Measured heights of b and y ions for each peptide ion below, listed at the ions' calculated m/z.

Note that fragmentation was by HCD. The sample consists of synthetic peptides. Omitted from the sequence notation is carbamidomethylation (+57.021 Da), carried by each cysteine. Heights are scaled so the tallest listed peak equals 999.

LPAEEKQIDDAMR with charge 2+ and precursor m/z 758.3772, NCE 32
701.835:999 (y12 2+);
848.393:343 (y7);
976.488:237 (y8);
377.197:236 (y3);
492.223:206 (y4);
1305.610:186 (y11);
720.334:183 (y6);
1105.531:180 (y9);
175.119:162 (y1);
607.250:144 (y5);
1234.573:122 (y10);
211.144:116 (b2);
653.309:116 (y11 2+);
540.266:111 (b5);
411.224:110 (b4);
617.790:85 (y10 2+);
668.361:72 (b6);
796.420:62 (b7);
282.181:53 (b3);
1402.663:52 (y12);
1024.531:50 (b9);
1139.558:47 (b10);
553.269:19 (y9 2+);
909.504:17 (b8)

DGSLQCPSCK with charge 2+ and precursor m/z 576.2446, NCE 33
491.228:999 (y4);
651.259:836 (y5);
260.088:575 (b3);
779.317:468 (y6);
892.402:213 (y7);
307.143:203 (y2);
173.056:178 (b2);
394.175:143 (y3);
147.113:85 (y1);
373.172:77 (b4);
390.162:60 (y6 2+);
979.434:57 (y8);
501.230:44 (b5);
446.704:42 (y7 2+);
661.261:30 (b6);
490.220:10 (y8 2+);
326.133:5 (y5 2+);
1036.455:5 (y9)

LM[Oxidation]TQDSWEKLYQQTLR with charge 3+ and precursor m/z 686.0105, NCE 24
898.452:999 (y14 2+);
261.127:412 (b2);
783.899:160 (y12 2+);
726.386:146 (y11 2+);
645.368:141 (y5);
847.928:130 (y13 2+);
808.431:128 (y6);
971.970:122 (y15 2+);
517.309:61 (y4);
921.515:61 (y7);
362.174:59 (b3);
525.309:57 (y8 2+);
682.870:42 (y10 2+);
624.800:41 (b10 2+);
175.119:33 (y1);
605.260:28 (b5);
389.251:27 (y3);
589.830:26 (y9 2+);
1007.414:17 (b8);
490.233:17 (b4);
1049.610:17 (y8);
706.332:16 (b11 2+);
404.719:14 (y6 2+);
461.261:14 (y7 2+);
568.258:14 (b9 2+);
288.203:13 (y2);
323.188:10 (y5 2+);
1135.509:9 (b9);
770.361:9 (b12 2+);
878.371:8 (b7);
1248.593:7 (b10);
834.390:6 (b13 2+);
1178.653:6 (y9);
1451.764:5 (y11);
884.914:4 (b14 2+);
941.456:3 (b15 2+);
1411.656:3 (b11)

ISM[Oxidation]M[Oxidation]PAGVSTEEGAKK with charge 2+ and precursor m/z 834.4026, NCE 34
1173.611:999 (y12);
849.431:294 (y8);
1005.521:261 (y10);
348.159:245 (b3);
403.266:150 (y4);
1076.558:115 (y11);
532.309:99 (y5);
495.194:97 (b4);
587.309:86 (y12 2+);
661.352:86 (y6);
948.500:74 (y9);
1320.646:58 (y13);
762.399:58 (y7);
275.208:58 (y2);
660.827:52 (y13 2+);
201.123:33 (b2);
346.245:31 (y3);
147.113:26 (y1)

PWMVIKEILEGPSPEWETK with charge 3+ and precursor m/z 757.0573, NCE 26
284.139:999 (b2);
1030.484:771 (y9);
993.516:678 (y17 2+);
973.463:553 (y8);
789.378:535 (y6);
487.235:533 (y8 2+);
627.332:365 (b5);
1159.527:363 (y10);
515.746:353 (y9 2+);
415.180:350 (b3);
514.248:314 (b4);
648.855:287 (b11 2+);
878.462:281 (y15 2+);
1086.556:276 (y18 2+);
620.344:247 (b10 2+);
248.160:241 (y2);
563.282:198 (y4);
821.920:177 (y14 2+);
884.470:177 (b7);
1272.611:166 (y11);
997.554:164 (b8);
499.281:161 (b8 2+);
876.410:159 (y7);
442.739:146 (b7 2+);
147.113:118 (y1);
555.823:112 (b9 2+);
580.267:110 (y10 2+);
1110.638:109 (b9);
1239.681:109 (b10);
1296.702:92 (b11);
740.897:80 (b13 2+);
395.193:61 (y6 2+);
693.351:58 (y12 2+);
377.203:49 (y3)

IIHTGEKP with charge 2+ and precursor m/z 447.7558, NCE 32
116.071:999 (y1);
334.672:299 (y6 2+);
364.234:298 (b3);
668.336:254 (y6);
651.346:150 (b6);
531.277:142 (y5);
779.441:79 (b7);
391.214:72 (y7 2+);
465.282:71 (b4);
244.166:66 (y2);
430.230:59 (y4);
227.175:48 (b2);
781.420:44 (y7);
522.303:28 (b5)

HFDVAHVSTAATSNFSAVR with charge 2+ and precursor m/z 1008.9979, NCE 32
1211.601:999 (y12);
1447.729:533 (y14);
1310.670:515 (y13);
570.267:390 (b5);
1518.766:360 (y15);
400.162:258 (b3);
707.326:258 (b6);
499.230:239 (b4);
806.394:213 (b7);
285.135:201 (b2);
940.469:156 (y18 2+);
1124.569:149 (y11);
1023.522:143 (y10);
1617.834:130 (y16);
175.119:126 (y1);
1732.861:125 (y17);
866.934:123 (y17 2+);
952.485:113 (y9);
724.368:81 (y14 2+);
881.448:79 (y8);
432.257:64 (y4);
719.839:50 (b14 2+);
809.421:48 (y16 2+)

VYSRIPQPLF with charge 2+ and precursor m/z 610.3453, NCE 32
844.468:999 (b7);
376.223:291 (y3);
422.737:201 (b7 2+);
957.552:189 (y8);
619.356:156 (b5);
506.272:110 (b4);
471.264:106 (b8 2+);
279.170:87 (y2);
166.086:75 (y1);
263.139:70 (b2);
1120.615:49 (y9);
358.708:44 (b6 2+);
716.409:43 (b6);
1054.604:39 (b9);
601.334:26 (y5);
870.520:16 (y7);
310.182:13 (b5 2+);
527.806:9 (b9 2+)